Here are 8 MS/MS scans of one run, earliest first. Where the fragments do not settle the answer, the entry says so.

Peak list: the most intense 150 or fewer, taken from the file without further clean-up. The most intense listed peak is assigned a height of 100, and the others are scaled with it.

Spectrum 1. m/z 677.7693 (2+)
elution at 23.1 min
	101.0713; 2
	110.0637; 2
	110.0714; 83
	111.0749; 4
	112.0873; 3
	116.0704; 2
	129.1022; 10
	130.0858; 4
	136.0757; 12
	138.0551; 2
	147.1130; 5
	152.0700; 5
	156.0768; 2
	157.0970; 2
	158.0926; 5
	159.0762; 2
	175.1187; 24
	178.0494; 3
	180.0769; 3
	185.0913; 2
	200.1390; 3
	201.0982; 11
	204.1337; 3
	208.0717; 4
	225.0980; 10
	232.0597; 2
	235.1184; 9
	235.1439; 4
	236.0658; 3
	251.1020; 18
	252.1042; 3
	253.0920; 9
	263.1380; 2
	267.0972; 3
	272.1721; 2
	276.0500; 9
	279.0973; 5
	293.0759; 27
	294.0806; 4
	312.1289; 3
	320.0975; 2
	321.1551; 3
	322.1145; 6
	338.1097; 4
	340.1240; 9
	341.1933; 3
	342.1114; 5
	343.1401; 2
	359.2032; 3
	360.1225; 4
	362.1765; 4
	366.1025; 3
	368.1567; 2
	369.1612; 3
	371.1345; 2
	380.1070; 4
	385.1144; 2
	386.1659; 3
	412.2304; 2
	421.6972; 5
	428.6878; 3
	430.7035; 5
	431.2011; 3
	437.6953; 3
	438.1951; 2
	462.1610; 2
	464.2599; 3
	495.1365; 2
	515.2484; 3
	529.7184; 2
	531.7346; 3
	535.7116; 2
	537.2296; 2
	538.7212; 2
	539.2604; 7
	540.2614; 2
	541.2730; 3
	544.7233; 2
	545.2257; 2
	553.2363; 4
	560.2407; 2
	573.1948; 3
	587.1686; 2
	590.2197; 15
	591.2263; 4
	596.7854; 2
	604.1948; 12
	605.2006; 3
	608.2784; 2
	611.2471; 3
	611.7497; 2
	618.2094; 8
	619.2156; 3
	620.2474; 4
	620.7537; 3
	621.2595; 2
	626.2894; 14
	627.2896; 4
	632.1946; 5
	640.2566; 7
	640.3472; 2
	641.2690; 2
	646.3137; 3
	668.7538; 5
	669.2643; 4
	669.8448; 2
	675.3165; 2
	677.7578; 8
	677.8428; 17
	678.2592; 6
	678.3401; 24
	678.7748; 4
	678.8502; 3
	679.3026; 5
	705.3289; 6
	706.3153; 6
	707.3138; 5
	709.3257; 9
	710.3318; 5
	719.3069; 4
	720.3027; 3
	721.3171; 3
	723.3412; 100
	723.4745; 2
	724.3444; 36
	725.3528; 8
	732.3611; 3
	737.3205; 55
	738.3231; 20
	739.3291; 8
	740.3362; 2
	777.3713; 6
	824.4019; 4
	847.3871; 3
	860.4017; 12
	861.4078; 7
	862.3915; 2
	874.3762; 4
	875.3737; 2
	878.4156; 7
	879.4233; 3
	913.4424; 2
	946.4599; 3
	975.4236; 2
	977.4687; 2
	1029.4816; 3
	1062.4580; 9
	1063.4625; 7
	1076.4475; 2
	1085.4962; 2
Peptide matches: no peptide assigned

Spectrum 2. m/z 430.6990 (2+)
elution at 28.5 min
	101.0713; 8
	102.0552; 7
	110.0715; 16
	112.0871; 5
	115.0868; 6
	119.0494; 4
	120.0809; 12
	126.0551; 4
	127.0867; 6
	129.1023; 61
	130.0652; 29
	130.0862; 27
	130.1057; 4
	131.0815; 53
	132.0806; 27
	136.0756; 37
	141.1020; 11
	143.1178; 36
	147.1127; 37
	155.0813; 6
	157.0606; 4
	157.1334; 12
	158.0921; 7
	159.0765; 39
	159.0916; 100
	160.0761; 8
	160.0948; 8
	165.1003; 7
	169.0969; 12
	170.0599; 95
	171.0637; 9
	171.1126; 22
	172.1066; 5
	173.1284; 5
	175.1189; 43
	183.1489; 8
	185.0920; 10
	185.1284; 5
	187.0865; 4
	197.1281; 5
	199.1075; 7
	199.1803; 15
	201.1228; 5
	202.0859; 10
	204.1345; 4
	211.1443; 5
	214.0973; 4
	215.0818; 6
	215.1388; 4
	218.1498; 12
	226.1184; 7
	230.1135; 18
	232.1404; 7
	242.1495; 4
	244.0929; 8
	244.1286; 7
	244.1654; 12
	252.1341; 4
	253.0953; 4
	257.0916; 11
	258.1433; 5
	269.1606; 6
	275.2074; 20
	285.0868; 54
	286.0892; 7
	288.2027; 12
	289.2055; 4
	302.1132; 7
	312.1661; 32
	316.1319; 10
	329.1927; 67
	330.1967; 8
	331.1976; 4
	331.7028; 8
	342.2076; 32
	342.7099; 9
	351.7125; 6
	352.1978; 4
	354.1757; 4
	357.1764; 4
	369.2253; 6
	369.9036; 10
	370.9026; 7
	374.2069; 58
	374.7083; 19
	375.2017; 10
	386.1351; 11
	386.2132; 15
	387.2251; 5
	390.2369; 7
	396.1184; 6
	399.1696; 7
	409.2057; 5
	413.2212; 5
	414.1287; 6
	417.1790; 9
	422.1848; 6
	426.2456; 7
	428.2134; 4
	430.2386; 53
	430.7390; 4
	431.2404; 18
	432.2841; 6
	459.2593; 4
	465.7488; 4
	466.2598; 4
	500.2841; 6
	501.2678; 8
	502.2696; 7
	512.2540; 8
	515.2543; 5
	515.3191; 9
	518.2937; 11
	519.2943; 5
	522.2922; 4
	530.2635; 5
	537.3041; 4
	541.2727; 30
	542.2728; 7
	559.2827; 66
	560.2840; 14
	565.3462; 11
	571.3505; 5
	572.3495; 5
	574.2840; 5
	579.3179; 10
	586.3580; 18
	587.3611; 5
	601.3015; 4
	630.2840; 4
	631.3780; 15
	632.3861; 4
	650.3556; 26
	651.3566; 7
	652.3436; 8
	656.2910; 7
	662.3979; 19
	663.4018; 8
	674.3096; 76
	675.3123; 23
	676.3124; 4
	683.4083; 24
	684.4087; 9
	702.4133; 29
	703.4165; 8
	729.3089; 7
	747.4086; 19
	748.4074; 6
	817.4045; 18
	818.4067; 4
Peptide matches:
1. WDETPGR [fair, 75%]
Labelled peaks: immonium E = 102.0552 | immonium R-NH3 = 112.0871 | y1-NH3 = 158.0921 | immonium W = 159.0916 | immonium W+i = 160.0948 | y1 = 175.1189 | y2 = 232.1404 | b2 = 302.1132 | y3-NH3 = 312.1661 | y3 = 329.1927 | y3+i = 330.1967 | y3+2i = 331.1976 | precursor-NH3^2 = 422.1848 | y5-H2O = 541.2727 | y5-H2O+i = 542.2728 | y5 = 559.2827 | y5+i = 560.2840 | y6 = 674.3096 | y6+i = 675.3123 | y6+2i = 676.3124

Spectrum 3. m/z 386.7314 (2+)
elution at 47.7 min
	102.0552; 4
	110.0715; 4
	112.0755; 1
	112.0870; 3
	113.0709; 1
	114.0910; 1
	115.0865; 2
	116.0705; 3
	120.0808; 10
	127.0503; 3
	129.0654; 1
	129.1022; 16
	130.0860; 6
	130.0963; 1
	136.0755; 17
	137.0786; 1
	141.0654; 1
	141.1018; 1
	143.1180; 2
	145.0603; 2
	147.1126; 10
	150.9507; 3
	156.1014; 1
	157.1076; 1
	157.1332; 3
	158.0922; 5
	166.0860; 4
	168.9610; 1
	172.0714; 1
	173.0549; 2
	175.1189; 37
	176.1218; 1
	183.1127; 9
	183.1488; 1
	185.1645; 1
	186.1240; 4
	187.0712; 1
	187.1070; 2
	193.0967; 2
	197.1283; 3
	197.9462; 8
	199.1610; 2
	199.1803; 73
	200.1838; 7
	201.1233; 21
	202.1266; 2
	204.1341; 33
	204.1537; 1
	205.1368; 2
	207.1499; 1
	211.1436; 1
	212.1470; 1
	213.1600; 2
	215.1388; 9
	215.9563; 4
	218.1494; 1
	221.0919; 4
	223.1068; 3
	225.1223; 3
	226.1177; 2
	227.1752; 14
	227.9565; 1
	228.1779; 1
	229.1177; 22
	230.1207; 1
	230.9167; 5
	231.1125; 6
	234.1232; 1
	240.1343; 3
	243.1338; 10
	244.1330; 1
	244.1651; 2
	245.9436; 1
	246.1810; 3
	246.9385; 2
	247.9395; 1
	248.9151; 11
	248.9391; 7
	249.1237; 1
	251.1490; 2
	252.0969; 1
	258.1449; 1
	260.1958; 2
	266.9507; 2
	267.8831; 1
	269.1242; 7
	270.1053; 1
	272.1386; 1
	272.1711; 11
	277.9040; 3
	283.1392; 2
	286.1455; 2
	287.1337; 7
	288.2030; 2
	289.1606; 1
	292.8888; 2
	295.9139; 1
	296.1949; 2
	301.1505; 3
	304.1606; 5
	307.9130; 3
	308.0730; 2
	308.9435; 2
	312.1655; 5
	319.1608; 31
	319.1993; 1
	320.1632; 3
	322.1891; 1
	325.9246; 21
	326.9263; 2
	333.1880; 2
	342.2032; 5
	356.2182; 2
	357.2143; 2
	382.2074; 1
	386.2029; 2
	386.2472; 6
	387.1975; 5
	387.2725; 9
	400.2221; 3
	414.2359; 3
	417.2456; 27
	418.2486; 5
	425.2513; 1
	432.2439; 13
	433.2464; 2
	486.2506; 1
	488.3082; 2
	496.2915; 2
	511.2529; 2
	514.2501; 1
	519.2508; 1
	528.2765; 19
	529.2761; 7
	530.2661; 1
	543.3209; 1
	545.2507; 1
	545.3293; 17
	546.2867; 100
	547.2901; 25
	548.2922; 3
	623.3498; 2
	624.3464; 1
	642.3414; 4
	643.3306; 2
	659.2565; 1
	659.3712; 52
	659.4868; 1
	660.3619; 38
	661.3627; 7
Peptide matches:
1. LLNTSPK [fair, 80%]
Labelled peaks: y1-H2O = 129.1022 | y1-NH3 = 130.0860 | y1 = 147.1126 | a2 = 199.1803 | a2+i = 200.1838 | b2 = 227.1752 | b2+i = 228.1779 | y2 = 244.1651 | y4-H2O = 414.2359 | y4 = 432.2439 | y4+i = 433.2464 | y5-H2O = 528.2765 | y5-H2O+i = 529.2761 | y5 = 546.2867 | y5+i = 547.2901 | y5+2i = 548.2922 | y6-NH3 = 642.3414 | y6 = 659.3712

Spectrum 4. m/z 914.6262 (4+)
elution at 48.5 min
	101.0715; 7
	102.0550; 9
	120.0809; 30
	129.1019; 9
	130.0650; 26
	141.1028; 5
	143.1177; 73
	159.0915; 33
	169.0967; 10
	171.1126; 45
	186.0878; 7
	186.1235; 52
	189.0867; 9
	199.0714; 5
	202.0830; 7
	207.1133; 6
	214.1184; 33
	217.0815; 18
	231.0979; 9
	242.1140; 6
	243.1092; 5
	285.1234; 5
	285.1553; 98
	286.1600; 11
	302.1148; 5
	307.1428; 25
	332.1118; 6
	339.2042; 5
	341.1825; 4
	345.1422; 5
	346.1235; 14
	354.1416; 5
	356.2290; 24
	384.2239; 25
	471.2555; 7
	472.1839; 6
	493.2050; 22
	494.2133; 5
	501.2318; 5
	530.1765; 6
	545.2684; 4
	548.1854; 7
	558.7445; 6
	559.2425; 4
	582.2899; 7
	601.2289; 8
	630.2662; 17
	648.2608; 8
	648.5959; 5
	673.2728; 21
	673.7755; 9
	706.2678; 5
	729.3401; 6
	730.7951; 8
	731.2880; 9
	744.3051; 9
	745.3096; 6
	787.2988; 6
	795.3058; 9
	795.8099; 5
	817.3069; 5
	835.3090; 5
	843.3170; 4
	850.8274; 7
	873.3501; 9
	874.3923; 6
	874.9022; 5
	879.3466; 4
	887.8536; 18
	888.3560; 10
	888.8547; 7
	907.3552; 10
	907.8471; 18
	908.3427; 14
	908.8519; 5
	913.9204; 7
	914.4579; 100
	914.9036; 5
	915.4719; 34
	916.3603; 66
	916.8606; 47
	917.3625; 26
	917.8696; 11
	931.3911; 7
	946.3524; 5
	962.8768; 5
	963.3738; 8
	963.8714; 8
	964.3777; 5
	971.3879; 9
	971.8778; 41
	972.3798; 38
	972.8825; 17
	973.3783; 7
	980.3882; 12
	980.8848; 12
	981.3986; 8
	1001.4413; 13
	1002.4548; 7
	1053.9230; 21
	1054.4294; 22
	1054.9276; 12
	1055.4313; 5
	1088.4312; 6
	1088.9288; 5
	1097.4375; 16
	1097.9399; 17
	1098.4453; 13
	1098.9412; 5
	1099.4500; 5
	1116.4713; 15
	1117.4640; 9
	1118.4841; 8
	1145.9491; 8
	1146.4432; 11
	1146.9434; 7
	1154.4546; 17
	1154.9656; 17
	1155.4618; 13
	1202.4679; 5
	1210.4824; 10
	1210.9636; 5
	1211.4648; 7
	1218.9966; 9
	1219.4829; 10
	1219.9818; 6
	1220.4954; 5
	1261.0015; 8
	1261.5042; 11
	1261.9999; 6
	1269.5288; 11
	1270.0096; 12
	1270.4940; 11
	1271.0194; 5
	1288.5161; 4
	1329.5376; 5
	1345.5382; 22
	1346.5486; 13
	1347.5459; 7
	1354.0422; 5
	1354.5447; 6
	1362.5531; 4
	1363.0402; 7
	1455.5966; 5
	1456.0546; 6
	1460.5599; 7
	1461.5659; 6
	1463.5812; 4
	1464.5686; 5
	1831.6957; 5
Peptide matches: unidentified

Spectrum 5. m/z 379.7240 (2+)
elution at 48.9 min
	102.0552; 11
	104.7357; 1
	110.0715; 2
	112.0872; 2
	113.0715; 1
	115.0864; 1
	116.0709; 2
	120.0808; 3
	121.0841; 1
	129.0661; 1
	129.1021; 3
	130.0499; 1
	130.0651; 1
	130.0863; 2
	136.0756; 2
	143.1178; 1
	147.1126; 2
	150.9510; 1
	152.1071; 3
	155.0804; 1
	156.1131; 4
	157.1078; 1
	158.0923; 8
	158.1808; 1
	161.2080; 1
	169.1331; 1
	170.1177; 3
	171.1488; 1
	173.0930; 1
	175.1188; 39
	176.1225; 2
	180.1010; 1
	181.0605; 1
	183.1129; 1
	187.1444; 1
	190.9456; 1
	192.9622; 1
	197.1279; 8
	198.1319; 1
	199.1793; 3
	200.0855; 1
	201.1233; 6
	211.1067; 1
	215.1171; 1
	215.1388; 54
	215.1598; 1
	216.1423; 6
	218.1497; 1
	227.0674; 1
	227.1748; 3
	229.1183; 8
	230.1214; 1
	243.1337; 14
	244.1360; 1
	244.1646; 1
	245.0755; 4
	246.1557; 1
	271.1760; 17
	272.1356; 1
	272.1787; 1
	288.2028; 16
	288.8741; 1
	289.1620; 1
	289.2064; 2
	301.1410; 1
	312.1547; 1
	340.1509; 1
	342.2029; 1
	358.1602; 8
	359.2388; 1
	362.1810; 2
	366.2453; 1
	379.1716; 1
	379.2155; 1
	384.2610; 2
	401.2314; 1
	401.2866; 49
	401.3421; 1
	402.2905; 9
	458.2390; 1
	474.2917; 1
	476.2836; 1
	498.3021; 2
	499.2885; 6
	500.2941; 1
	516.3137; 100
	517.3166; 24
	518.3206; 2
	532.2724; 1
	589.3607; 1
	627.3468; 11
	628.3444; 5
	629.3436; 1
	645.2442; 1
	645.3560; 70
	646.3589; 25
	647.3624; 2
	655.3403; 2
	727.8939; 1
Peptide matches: unassigned

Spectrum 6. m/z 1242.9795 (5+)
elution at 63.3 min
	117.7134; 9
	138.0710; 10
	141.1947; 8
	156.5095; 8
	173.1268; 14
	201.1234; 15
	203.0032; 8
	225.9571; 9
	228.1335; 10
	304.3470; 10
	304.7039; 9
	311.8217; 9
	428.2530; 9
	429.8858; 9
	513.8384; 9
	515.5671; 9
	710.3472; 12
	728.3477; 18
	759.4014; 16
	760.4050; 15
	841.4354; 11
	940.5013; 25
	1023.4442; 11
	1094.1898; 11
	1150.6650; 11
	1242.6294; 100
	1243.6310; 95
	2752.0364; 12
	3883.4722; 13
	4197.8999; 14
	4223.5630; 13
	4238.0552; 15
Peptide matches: none found

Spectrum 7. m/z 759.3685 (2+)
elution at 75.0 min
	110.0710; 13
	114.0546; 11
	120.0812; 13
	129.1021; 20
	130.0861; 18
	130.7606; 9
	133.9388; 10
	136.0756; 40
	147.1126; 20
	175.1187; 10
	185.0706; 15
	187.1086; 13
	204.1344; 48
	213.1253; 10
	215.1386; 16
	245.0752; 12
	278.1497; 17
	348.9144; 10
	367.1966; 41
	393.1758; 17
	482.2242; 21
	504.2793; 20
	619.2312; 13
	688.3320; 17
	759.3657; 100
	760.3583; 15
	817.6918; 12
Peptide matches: no peptide assigned

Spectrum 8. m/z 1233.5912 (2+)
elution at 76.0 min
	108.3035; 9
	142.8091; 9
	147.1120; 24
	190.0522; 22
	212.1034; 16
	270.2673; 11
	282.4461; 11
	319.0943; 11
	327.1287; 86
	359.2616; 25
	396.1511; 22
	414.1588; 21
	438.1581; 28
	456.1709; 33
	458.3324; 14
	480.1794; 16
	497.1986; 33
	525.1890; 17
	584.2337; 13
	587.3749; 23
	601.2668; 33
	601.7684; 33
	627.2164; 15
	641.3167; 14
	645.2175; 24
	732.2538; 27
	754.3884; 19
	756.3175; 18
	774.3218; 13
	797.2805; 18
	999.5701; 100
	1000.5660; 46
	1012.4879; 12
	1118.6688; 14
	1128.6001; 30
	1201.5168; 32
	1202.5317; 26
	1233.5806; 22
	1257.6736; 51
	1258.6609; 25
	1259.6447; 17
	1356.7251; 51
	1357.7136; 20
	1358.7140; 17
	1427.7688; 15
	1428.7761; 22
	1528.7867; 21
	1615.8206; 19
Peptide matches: not identified

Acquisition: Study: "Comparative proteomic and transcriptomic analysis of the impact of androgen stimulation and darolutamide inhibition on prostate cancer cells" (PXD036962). The sample was taken from Homo sapiens. Conditions of this sample: strain: VCaP; material: prostate cancer cell line. The protease used was trypsin. Acquisition details: instrument Q Exactive Plus, fragmentation HCD.